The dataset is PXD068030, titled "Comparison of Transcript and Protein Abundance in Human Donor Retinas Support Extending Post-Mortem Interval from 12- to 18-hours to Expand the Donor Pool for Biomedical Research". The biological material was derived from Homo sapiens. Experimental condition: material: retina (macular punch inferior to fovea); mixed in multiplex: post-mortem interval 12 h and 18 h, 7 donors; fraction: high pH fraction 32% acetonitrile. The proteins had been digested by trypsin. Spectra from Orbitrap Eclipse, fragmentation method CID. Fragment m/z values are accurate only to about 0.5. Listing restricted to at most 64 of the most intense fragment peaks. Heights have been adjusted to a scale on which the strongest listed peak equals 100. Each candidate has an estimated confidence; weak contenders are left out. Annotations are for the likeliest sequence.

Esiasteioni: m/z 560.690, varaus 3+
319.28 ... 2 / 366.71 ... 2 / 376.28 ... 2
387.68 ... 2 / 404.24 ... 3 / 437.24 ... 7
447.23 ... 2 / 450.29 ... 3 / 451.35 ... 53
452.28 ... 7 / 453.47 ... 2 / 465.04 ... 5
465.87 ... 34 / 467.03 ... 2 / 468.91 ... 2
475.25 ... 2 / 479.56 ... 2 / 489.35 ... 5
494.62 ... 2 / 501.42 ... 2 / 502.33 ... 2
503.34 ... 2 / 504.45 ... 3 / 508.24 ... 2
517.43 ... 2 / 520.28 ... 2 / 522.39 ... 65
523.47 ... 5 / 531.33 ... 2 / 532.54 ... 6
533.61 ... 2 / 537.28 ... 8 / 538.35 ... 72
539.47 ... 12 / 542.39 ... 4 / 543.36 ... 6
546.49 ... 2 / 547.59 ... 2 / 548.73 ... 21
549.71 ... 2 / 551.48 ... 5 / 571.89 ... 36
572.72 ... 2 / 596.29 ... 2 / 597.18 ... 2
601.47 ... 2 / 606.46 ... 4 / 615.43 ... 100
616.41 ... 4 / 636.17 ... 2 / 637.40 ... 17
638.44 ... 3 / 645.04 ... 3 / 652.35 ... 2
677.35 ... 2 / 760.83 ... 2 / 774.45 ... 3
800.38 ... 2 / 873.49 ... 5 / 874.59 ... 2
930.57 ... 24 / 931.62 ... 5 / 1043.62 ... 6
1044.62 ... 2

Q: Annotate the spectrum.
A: y1 (451.35) | y2 (538.35) | y3 (637.40) | y5 2+ (404.24) | b2 (531.33) | b4 (774.45) | b5 (873.49) | b5 2+ (437.24) | b6 (930.57) | b6 2+ (465.87) | b7 (1043.62) | b7 2+ (522.39) | b8 2+ (571.89) | b9 2+ (615.43) | y1 13C (452.28) | y2 13C (539.47) | y3 13C (638.44) | b5 13C (874.59) | b6 13C (931.62) | b7 13C (1044.62)

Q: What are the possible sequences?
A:
#1 [TMTpro]-LLQDVGLVSK[TMTpro] | 0.99

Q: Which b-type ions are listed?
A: b2, b4, b5, b6, b7, b8 and b9.

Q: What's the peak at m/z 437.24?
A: m/z 437.24 is labelled b5 2+, which refers to the first 5 residues (LLQDV), charge 2+.

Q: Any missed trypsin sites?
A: None were missed.

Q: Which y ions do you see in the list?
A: y1, y2, y3 and y5.